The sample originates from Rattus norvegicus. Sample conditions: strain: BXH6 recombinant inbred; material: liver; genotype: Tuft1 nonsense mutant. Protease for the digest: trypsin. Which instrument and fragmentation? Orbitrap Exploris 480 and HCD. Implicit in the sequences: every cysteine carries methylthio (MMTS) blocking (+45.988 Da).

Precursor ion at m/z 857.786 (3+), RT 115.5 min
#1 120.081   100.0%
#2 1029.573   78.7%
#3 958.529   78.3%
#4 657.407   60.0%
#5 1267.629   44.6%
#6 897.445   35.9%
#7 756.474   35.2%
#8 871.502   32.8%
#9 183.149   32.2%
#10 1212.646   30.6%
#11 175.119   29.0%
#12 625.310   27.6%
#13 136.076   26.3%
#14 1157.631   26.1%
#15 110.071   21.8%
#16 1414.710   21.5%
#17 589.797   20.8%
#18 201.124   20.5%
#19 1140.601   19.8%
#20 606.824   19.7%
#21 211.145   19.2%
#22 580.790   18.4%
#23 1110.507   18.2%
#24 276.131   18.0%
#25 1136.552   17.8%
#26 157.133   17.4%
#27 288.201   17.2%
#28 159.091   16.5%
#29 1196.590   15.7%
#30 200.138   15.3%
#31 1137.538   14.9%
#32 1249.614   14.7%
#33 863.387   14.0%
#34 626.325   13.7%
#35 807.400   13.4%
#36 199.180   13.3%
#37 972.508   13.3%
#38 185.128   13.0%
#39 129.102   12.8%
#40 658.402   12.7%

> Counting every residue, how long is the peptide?
24 residues in total.

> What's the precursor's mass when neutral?
The value is 2570.336 Da, the product of (m/z − 1.00728) and 3.

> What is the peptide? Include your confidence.
AIVDVHFDPTTAFQASDVGQALLR
Assignment confidence: 0.90
Other contenders: -

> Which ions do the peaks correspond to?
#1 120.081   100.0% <imm F>
#2 1029.573   78.7% <y10>
#3 958.529   78.3% <y9>
#4 657.407   60.0% <y6>
#5 1267.629   44.6% <b12>
#6 897.445   35.9% <b8>
#7 756.474   35.2% <y7>
#8 871.502   32.8% <y8>
#9 183.149   32.2% <n/a>
#10 1212.646   30.6% <n/a>
#11 175.119   29.0% <y1>
#12 625.310   27.6% <b12-18^2>
#13 136.076   26.3% <n/a>
#14 1157.631   26.1% <y11>
#15 110.071   21.8% <imm H>
#16 1414.710   21.5% <b13>
#17 589.797   20.8% <b11-18^2>
#18 201.124   20.5% <n/a>
#19 1140.601   19.8% <y11-17>
#20 606.824   19.7% <n/a>
#21 211.145   19.2% <n/a>
#22 580.790   18.4% <n/a>
#23 1110.507   18.2% <n/a>
#24 276.131   18.0% <n/a>
#25 1136.552   17.8% <n/a>
#26 157.133   17.4% <a2>
#27 288.201   17.2% <y2>
#28 159.091   16.5% <n/a>
#29 1196.590   15.7% <b11>
#30 200.138   15.3% <n/a>
#31 1137.538   14.9% <n/a>
#32 1249.614   14.7% <b12-18>
#33 863.387   14.0% <n/a>
#34 626.325   13.7% <n/a>
#35 807.400   13.4% <b15^2>
#36 199.180   13.3% <n/a>
#37 972.508   13.3% <n/a>
#38 185.128   13.0% <b2>
#39 129.102   12.8% <n/a>
#40 658.402   12.7% <n/a>

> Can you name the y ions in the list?
y1, y2, y6, y7, y8, y9, y10 and y11.

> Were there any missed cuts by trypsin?
Missed sites: 0.

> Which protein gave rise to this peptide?
Agrin (Agrn, P25304), residues 1095 to 1118.